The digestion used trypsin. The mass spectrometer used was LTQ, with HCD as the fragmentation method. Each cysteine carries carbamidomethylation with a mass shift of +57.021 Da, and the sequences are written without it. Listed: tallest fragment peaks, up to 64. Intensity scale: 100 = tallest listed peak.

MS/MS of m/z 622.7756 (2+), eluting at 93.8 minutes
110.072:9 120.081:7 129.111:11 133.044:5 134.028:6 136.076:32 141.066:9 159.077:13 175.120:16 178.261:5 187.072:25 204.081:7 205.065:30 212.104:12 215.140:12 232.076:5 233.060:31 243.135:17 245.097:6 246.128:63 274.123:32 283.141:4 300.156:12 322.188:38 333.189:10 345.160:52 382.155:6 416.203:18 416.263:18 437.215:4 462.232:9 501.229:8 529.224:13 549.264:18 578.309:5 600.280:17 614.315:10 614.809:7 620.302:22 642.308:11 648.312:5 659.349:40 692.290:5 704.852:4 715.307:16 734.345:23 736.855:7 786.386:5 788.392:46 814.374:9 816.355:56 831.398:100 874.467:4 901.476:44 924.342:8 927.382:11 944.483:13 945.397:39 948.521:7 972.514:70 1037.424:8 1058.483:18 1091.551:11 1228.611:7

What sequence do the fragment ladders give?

For precursor m/z 622.7756 and charge 2+: neutral mass 1243.537 Da.

y series read C-terminus first; origin at water plus a proton (19.018):
y1 175.120: +156.102 = R
y2 322.188: +147.068 = F
y3 437.215: +115.027 = D
y4 600.280: +163.065 = Y
y5 715.307: +115.027 = D
y6 816.355: +101.048 = T
y7 945.397: +129.042 = E
y8 1058.483: +113.086 = L/I
Difference between MH+ and the last y ion: 186.06 = a gap that fits W, or A + D, or E + G (order open)

b fragments, read from the N-terminus, starting with one proton (1.007):
b? 187.072: +186.065 = a gap that fits W, or A + D, or E + G (order open)
b? 300.156: +113.084 = L/I

So far the sequence reads <186.065>LETDYDFR, with masses in place of the unread parts. I and L are not distinguished.

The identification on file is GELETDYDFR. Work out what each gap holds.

The gap of 186.065 is GE, calculated 186.064.
The peptide's calculated mass is 1243.536 Da.

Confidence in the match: 99%
Explained peaks: 120.081 = immonium F, 136.076 = immonium Y, 159.077 = a2, 175.120 = y1, 187.072 = b2, 300.156 = b3, 322.188 = y2, 437.215 = y3, 600.280 = y4, 715.307 = y5, 816.355 = y6, 927.382 = y7-H2O, 945.397 = y7, 1058.483 = y8